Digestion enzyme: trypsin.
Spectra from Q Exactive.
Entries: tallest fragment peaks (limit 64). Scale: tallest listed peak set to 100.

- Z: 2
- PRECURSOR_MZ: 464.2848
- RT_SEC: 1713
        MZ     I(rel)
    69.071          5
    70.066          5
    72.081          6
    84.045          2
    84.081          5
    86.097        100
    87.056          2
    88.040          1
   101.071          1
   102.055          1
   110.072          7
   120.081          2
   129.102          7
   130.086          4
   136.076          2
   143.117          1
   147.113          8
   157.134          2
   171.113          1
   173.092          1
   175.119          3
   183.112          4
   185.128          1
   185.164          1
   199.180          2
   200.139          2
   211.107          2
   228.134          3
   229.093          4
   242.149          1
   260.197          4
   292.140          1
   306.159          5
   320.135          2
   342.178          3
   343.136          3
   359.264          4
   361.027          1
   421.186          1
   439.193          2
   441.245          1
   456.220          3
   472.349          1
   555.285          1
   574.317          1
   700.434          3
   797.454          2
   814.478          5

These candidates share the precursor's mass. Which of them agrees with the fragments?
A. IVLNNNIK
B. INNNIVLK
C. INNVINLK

B. The b and y ions that match come to 3 for A, 9 for B and 7 for C.

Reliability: high, 99%
Interpreted peaks: {"imm(V)": 72.081, "imm(K-NH3)": 84.081, "imm(L/I)": 86.097, "imm(N)": 87.056, "y1-H2O": 129.102, "y1-NH3": 130.086, "y1": 147.113, "a2": 200.139, "b2-NH3": 211.107, "b2": 228.134, "int. NN": 229.093, "y2": 260.197, "b3": 342.178, "int. NNN": 343.136, "y3": 359.264, "b4-NH3": 439.193, "int. NNIV": 441.245, "b4": 456.220, "y4": 472.349, "y6": 700.434, "y7-NH3": 797.454, "y7": 814.478}